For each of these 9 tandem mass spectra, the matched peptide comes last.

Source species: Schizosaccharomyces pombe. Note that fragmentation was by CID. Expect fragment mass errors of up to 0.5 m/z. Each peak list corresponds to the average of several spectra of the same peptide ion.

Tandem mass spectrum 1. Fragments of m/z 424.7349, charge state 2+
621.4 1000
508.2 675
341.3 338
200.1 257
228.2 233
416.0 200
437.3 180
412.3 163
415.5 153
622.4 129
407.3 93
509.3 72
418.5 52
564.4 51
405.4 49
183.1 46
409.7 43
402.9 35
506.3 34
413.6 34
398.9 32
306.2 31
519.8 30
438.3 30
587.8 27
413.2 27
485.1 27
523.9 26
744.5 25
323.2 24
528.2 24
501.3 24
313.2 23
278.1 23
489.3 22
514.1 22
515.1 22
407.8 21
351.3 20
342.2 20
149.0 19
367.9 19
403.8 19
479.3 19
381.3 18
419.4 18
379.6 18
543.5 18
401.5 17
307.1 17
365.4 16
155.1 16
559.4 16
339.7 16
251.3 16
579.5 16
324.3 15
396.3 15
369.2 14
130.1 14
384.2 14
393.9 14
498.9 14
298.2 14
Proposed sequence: NLLAFDR
P(correct): 0.98
Calculated monoisotopic mass: 847.4552 Da
Source protein: Structural maintenance of chromosomes protein 1 (psm1, O94383)
Order not shown by the fragments: N1-L2, F5-R7
Fragment annotation: 200.1: a2+ | 228.2: b2+ | 313.2: a3+ | 323.2: b3-H2O+ | 341.3: b3+ | 412.3: b4+ | 413.2: b4+ isotope | 416.0: precursor-H2O++ | 437.3: y3+ | 438.3: y3+ isotope | 508.2: y4+ | 509.3: y4+ isotope | 621.4: y5+ | 622.4: y5+ isotope

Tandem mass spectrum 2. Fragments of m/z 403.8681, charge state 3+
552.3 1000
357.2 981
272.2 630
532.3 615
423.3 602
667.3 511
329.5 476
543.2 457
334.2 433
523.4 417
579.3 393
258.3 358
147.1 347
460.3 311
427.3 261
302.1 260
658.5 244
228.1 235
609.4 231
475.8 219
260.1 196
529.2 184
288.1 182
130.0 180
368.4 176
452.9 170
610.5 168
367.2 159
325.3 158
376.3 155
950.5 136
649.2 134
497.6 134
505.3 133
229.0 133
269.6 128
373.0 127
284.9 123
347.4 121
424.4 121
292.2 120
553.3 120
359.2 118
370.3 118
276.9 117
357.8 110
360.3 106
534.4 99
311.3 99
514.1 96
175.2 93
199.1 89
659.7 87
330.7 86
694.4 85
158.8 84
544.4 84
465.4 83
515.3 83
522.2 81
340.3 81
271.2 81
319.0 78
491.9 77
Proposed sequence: RAEWDEYLK
P(correct): 0.99
Calculated monoisotopic mass: 1208.5826 Da
Source protein: Probable 5-methyltetrahydropteroyltriglutamate--homocysteine methyltransferase (met26, Q9UT19)
Order not shown by the fragments: R1-A2
Fragment annotation: 147.1: y1+ | 228.1: b2+ | 260.1: y2+ | 272.2: b4++ | 276.9: y4++ | 329.5: b5++ | 334.2: y5++ | 357.2: b3+ | 423.3: y3+ | 424.4: y3+ isotope | 427.3: y6++ | 475.8: b7++ | 491.9: y7++ | 523.4: b8-H2O++ | 532.3: b8++ | 543.2: b4+ | 552.3: y4+ | 553.3: y4+ isotope | 667.3: y5+ | 950.5: b7+

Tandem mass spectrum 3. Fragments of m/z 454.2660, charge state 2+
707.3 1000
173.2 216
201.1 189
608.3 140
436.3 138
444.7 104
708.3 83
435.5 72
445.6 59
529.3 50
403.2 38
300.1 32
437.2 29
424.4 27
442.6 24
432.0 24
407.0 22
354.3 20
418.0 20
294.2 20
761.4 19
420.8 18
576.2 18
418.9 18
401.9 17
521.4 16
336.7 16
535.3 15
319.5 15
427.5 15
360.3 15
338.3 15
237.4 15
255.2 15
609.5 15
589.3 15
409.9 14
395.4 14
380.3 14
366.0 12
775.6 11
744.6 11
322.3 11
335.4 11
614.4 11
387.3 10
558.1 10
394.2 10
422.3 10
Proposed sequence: SIVSNIFK
P(correct): 0.99
Calculated monoisotopic mass: 906.5175 Da
Source protein: SAGA complex/NuA4 acetyltransferase complex subunit Tra1 (tra1, Q9HFE8)
Order not shown by the fragments: S1-I2, S4-N5, I6-K8
Fragment annotation: 173.2: a2+ | 201.1: b2+ | 300.1: b3+ | 354.3: y6++ | 407.0: y3+ | 608.3: y5+ | 707.3: y6+ | 708.3: y6+ isotope

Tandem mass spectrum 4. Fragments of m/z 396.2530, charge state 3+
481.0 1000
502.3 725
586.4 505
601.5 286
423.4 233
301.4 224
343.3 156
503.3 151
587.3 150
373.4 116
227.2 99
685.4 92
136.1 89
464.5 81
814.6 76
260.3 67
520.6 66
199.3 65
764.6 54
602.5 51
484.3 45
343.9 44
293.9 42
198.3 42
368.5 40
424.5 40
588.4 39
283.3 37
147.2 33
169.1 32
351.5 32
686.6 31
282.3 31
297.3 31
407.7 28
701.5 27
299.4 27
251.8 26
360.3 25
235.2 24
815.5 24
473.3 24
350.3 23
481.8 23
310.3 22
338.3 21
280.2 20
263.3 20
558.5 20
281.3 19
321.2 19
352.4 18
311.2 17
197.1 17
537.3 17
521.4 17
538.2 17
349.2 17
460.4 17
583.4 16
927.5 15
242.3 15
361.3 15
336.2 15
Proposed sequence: LLPVYVELIK
P(correct): 0.99
Calculated monoisotopic mass: 1185.7373 Da
Source protein: Probable 5-methyltetrahydropteroyltriglutamate--homocysteine methyltransferase (met26, Q9UT19)
Order not shown by the fragments: P3-V4
Fragment annotation: 136.1: Imm-Y | 147.2: y1+ | 199.3: a2+ | 227.2: b2+ | 251.8: y4++ | 260.3: y2+ | 293.9: b5++ | 301.4: y5++ | 343.3: b6++ | 373.4: y3+ | 423.4: b4+ | 424.5: b4+ isotope | 464.5: b8++ | 481.0: y8++ | 502.3: y4+ | 503.3: y4+ isotope | 586.4: b5+ | 587.3: b5+ isotope | 601.5: y5+ | 602.5: y5+ isotope | 685.4: b6+ | 686.6: b6+ isotope | 764.6: y6+ | 814.6: b7+ | 815.5: b7+ isotope

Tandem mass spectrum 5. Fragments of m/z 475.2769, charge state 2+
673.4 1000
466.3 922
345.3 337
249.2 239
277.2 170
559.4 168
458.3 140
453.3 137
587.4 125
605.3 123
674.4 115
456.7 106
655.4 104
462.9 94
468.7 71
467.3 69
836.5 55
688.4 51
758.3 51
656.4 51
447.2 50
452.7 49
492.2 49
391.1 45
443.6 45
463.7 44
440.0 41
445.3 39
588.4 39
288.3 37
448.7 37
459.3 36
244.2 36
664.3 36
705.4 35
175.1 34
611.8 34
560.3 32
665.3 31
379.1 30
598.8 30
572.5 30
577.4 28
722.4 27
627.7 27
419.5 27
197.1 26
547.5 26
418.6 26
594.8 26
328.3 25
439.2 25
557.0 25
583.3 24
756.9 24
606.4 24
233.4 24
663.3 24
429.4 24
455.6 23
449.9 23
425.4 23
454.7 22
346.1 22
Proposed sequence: LYNTLGLR
P(correct): 0.99
Calculated monoisotopic mass: 948.5393 Da
Source protein: Pescadillo homolog (ppp1, O60164)
Order not shown by the fragments: none
Fragment annotation: 175.1: y1+ | 249.2: a2+ | 277.2: b2+ | 288.3: y2+ | 345.3: y3+ | 391.1: b3+ | 458.3: y4+ | 459.3: y4+ isotope | 466.3: precursor-H2O++ | 492.2: b4+ | 559.4: y5+ | 560.3: y5+ isotope | 587.4: b5-H2O+ | 605.3: b5+ | 606.4: b5+ isotope | 655.4: y6-H2O+ | 673.4: y6+ | 674.4: y6+ isotope | 836.5: y7+

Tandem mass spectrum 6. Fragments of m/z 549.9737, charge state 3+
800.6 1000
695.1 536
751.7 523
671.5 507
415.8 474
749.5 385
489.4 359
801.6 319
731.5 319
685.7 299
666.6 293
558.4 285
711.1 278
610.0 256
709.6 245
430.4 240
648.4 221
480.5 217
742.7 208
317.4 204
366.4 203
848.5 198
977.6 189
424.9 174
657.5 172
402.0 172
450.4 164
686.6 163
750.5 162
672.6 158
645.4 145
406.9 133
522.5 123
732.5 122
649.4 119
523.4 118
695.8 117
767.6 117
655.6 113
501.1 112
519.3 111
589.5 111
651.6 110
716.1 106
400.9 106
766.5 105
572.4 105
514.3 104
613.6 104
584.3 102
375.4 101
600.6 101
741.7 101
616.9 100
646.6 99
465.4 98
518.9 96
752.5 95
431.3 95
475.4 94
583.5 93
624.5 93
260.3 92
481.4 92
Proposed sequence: RNFTETVELQIGLK
P(correct): 0.99
Calculated monoisotopic mass: 1646.8992 Da
Order not shown by the fragments: R1-T4
Fragment annotation: 260.3: y2+ | 317.4: y3+ | 375.4: b6++ | 400.9: y7++ | 415.8: b7-H2O++ | 424.9: b7++ | 430.4: y4+ | 431.3: y4+ isotope | 450.4: y8++ | 489.4: b8++ | 501.1: y9++ | 519.3: b4+ | 558.4: y5+ | 610.0: b10++ | 648.4: b5+ | 649.4: b5+ isotope | 666.6: b11++ | 671.5: y6+ | 672.6: y6+ isotope | 695.1: b12++ | 731.5: b6-H2O+ | 732.5: b6-H2O+ isotope | 749.5: b6+ | 750.5: b6+ isotope | 751.7: b13++ | 800.6: y7+ | 801.6: y7+ isotope | 848.5: b7+ | 977.6: b8+

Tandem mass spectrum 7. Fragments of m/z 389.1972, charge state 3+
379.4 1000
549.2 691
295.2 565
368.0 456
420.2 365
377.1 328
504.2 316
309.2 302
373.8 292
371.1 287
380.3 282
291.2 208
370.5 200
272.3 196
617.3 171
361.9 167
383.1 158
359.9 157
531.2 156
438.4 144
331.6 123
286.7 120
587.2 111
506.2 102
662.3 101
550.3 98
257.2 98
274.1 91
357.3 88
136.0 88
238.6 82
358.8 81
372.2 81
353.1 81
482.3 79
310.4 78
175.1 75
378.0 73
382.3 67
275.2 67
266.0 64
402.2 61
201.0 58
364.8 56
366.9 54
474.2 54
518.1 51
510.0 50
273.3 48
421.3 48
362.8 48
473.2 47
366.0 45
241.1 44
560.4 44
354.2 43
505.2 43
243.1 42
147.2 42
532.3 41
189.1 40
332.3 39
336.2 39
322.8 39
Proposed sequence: M[Oxidation]KEVLEEGSK
P(correct): 0.99
Calculated monoisotopic mass: 1164.5696 Da
Source protein: Acetolactate synthase, mitochondrial (ilv1, P36620)
Order not shown by the fragments: M1-V4, G8-S9
Fragment annotation: 147.2: y1+ | 274.1: y3-NH3+ | 291.2: y3+ | 309.2: b5++ | 331.6: y6++ | 373.8: b6++ | 377.1: a3+ | 402.2: y4-H2O+ | 420.2: y4+ | 421.3: y4+ isotope | 438.4: b7++ | 504.2: b4+ | 505.2: b4+ isotope | 531.2: y5-H2O+ | 532.3: y5-H2O+ isotope | 549.2: y5+ | 550.3: y5+ isotope | 617.3: b5+ | 662.3: y6+

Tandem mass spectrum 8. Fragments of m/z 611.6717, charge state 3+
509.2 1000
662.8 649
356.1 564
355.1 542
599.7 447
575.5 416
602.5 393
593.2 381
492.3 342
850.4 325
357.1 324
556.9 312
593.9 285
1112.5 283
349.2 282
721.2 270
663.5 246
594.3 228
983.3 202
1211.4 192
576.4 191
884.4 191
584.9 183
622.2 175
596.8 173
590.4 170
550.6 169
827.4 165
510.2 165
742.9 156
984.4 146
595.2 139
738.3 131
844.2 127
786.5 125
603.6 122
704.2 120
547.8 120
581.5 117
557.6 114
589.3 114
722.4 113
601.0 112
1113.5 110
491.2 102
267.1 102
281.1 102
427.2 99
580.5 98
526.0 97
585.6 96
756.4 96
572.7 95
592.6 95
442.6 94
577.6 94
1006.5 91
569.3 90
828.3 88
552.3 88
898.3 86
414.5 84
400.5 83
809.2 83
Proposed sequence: IQSLLDELAEVLFQSK
P(correct): 0.90
Calculated monoisotopic mass: 1831.9931 Da
Source protein: Uncharacterized protein C1685.04 (SPBC1685.04, O74324)
Order not shown by the fragments: I1-A9, F13-S15
Fragment annotation: 492.3: b9++ | 509.2: y4+ | 510.2: y4+ isotope | 547.8: b10-H2O++ | 556.9: b10++ | 622.2: y5+ | 662.8: b12++ | 721.2: y6+ | 844.2: b15++ | 850.4: y7+ | 983.3: b9+ | 984.4: b9+ isotope | 1112.5: b10+ | 1113.5: b10+ isotope | 1211.4: b11+

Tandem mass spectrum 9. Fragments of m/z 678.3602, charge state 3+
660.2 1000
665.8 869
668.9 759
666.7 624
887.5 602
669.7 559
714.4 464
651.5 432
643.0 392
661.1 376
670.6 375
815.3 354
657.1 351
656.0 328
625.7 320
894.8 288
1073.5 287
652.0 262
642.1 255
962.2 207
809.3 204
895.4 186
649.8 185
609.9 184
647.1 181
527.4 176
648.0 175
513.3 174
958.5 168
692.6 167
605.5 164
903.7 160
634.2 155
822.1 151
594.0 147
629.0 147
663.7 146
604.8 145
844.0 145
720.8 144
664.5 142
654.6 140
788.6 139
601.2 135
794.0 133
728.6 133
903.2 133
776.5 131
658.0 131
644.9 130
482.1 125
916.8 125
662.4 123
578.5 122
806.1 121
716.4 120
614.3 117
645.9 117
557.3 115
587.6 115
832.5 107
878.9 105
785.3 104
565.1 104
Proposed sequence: LQGVNSNSASLFTPGNVTVK
P(correct): 0.90
Calculated monoisotopic mass: 2032.0589 Da
Source protein: Pseudouridine-metabolizing bifunctional protein C1861.05 (SPBC1861.05, Q9USY1)
Order not shown by the fragments: L1-F12, P14-V17, T18-K20
Fragment annotation: 609.9: b12++ | 660.2: b13++ | 714.4: y7+ | 815.3: y8+ | 844.0: b17++